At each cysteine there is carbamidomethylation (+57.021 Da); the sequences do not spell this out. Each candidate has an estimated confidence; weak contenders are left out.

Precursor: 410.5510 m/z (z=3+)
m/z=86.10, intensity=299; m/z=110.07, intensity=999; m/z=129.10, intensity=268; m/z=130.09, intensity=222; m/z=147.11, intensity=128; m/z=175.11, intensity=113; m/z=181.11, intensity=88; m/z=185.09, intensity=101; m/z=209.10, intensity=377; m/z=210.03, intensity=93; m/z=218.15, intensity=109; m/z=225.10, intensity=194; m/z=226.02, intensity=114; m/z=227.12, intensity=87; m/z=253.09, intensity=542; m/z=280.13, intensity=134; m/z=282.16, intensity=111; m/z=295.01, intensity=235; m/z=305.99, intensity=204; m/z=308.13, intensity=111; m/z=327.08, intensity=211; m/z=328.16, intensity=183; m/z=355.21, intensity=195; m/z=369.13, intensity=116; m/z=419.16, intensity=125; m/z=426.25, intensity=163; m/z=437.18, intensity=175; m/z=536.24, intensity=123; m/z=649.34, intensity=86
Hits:
1. DHTTVIHAHAK, almost certain, 99%
Mods: none
Precursor mass error: -0.1 ppm
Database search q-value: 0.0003
Observed mass: 1228.631 Da
Peak assignments: 86.10 = imm(L/I) | 110.07 = imm(H) | 129.10 = y1-H2O | 130.09 = y1-NH3 | 147.11 = y1 | 181.11 = internal HA-CO | 209.10 = internal HA | 225.10 = a2 | 253.09 = b2 | 282.16 = y5^2 | 355.21 = y3 | 426.25 = y4 | 437.18 = b4-H2O | 536.24 = b5-H2O | 649.34 = b6-H2O

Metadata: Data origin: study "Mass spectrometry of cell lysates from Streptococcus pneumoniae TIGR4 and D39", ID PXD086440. The study covers Streptococcus pneumoniae TIGR4 and Streptococcus pneumoniae D39. The digesting enzyme was trypsin. Mass spectrometer used: Q Exactive HF.